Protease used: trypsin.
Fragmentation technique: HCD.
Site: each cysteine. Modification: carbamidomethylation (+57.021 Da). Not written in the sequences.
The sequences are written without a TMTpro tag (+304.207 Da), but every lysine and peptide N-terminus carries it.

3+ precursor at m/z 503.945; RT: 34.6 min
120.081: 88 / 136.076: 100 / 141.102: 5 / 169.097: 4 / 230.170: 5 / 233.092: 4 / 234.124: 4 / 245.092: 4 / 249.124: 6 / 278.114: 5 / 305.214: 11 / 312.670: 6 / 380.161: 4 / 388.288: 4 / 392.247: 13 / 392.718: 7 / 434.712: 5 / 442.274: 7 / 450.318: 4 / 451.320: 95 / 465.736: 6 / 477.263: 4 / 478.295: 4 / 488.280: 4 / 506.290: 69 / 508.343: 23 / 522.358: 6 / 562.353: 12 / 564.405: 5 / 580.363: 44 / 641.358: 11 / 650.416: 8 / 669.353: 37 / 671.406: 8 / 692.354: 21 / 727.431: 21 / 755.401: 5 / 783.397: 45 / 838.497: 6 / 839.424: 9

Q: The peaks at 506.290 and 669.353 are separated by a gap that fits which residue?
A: The observed gap, 163.063, agrees with the residue mass of tyrosine (Y), 163.063.

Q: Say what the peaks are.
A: 451.320 is y1 +K, 580.363 is y2 +E, 727.431 is y3 +F, 392.247 is b1 +S, 506.290 is b2 +N, 669.353 is b3 +Y, 783.397 is b4 +N, 562.353 is y2-H2O, 488.280 is b2-H2O, 478.295 is a2, 641.358 is a3, 755.401 is a4, 278.114 is int. NY, 120.081 is immonium F, 136.076 is immonium Y, 305.214 is intact tag

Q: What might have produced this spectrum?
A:
1. SNYNFEK (prob. 0.99)

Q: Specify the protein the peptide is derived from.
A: GTP-binding nuclear protein Ran, testis-specific isoform (Rasl2-9, Q61820), residues 153 to 159; number of other genes with the same peptide: 2.

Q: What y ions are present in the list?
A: y1, y2 and y3.

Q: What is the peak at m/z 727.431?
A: That's y3 at m/z 727.431, in other words the last 3 residues (FEK), charge 1+.